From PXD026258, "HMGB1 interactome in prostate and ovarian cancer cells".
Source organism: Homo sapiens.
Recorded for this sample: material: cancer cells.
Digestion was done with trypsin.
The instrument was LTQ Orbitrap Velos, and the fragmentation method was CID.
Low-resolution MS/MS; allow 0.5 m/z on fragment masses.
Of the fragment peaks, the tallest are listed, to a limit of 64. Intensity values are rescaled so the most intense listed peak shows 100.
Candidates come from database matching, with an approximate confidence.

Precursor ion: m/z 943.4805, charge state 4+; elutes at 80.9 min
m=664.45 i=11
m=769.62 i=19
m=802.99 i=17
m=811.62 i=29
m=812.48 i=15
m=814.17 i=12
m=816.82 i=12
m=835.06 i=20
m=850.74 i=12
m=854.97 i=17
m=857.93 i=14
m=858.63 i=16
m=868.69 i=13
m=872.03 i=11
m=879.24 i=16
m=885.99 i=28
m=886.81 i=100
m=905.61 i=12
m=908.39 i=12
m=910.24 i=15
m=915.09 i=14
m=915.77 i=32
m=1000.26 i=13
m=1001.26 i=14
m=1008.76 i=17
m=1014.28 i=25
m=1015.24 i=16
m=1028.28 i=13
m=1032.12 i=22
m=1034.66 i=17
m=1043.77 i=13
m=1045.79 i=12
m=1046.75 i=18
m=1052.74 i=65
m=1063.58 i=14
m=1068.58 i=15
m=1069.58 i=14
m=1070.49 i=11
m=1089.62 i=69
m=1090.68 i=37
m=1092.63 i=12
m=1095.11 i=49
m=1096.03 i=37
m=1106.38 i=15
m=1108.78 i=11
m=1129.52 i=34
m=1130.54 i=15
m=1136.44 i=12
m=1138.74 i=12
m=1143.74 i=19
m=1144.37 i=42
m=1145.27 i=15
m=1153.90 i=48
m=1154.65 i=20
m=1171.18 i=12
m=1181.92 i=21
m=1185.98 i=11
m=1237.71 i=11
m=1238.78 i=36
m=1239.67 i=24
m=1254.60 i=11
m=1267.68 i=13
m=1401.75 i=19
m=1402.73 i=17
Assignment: LDIFKDFQEETVKDYEAGQLYGLEKFWAFLK, 99%
Mods: none
Formula: C180H260N38O51
Calculated mass: 3769.8920 Da
Precursor mass error: +0.2 ppm
Explained intensity: 38%
Bond coverage: 13 of 30
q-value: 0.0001
From protein: La-related protein 1 (LARP1, Q6PKG0)
Position in protein: 968-998
Organism: Homo sapiens
Neutral mass: 3769.893 Da
Order taken from the database: L1-I3, K5-V12, Y15-E16, G18-Q19, G22-L23, E24-K25, W27-K31
Ion assignments: y5 at 664.45, y6 at 811.62, y6 isotope at 812.48, y14^2+ at 850.74, y15^2+ at 885.99, b16^2+ at 1001.26, y17^2+ at 1032.12, y8 at 1068.58, y18^2+ at 1089.62, y27^3+ at 1095.11, b19^2+ at 1129.52, y28^3+ at 1144.37, y19^2+ at 1153.90, y9 or y29^3+ at 1181.92, b20^2+ at 1185.98, y10 at 1238.78, y10 isotope at 1239.67, y11 at 1401.75, y11 isotope at 1402.73